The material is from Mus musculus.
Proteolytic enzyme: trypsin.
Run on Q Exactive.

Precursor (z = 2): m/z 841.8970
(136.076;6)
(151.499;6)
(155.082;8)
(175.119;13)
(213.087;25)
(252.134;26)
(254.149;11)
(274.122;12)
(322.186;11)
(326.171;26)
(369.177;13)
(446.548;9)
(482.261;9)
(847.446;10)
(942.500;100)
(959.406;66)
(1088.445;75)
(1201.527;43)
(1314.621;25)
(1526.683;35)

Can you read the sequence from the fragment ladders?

For precursor m/z 841.8970 and charge 2+: neutral mass 1681.779 Da.

Beginning at water plus a proton (19.018), read the y ions from the C-terminus:
y1 175.119: +156.101 = R
y2 322.186: +147.067 = F
y(n) 959.406: +637.220 = unidentified residues
y(n) 1088.445: +129.039 = E
y(n) 1201.527: +113.082 = L/I
y(n) 1314.621: +113.094 = L/I
y(n) 1526.683: +212.062 = a gap that could be D + P
Remaining mass between the last y ion and MH+: 156.10 = V with the terminal +57.02

Start at 1.007 (a proton) and follow the b series from the N-terminus:
b2 254.149: +253.142 = a gap that could be P + R
b3 369.177: +115.028 = D
b4 482.261: +113.084 = L/I

The complement of y 1526.683 lies 97.04 from b 254.149: P

Result: (+57.02)-VPDLLE[637.220]FR, incomplete where a mass is shown. L is written for L/I.

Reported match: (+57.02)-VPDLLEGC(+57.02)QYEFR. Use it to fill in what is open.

- GC(+57.02)QYE: calculated 637.217, observed 637.220
Total: 1681.777 Da calculated, 1681.779 Da from the precursor.

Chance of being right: 0.85
Peak assignments:
1088.45  y8
959.41  y7
1201.53  y9
1526.68  y12
326.17  internal PDL
1314.62  y10
213.09  internal PD
369.18  b3
175.12  y1
254.15  b2
322.19  y2
482.26  b4
136.08  imm(Y)